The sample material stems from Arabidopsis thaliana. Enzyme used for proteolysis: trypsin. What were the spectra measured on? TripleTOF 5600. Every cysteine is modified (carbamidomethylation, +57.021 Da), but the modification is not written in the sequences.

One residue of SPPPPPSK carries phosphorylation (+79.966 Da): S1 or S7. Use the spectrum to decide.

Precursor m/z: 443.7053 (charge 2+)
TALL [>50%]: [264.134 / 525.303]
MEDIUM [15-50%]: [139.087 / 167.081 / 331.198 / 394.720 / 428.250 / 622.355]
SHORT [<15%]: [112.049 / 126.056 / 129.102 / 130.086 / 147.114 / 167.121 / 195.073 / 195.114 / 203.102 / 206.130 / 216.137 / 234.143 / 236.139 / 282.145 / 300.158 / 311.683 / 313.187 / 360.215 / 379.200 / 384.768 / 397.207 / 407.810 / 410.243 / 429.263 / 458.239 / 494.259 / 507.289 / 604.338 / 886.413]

The modified residue is S1: S[Phospho]PPPPPSK. The modification must be on S1, not on S7, to fit y(4) at 428.250, y(5) at 525.303 and y(6) at 622.355.

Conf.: 0.99
Peaks accounted for: 147.114: y(1) | 234.143: y(2) | 331.198: y(3) | 428.250: y(4) | 525.303: y(5) | 622.355: y(6) | 311.683: y(6)^2 | 360.215: y(7)^2 | 129.102: y(1)-H2O | 130.086: y(1)-NH3 | 216.137: y(2)-H2O | 313.187: y(3)-H2O | 410.243: y(4)-H2O | 507.289: y(5)-H2O | 604.338: y(6)-H2O | 167.081: b(2)-H3PO4 | 264.134: b(3)-H3PO4 | 458.239: b(5)-H3PO4 | 394.720: p-H3PO4^2 | 886.413: p | 195.114: int(PP) | 282.145: int(PPS) | 379.200: int(PPPS)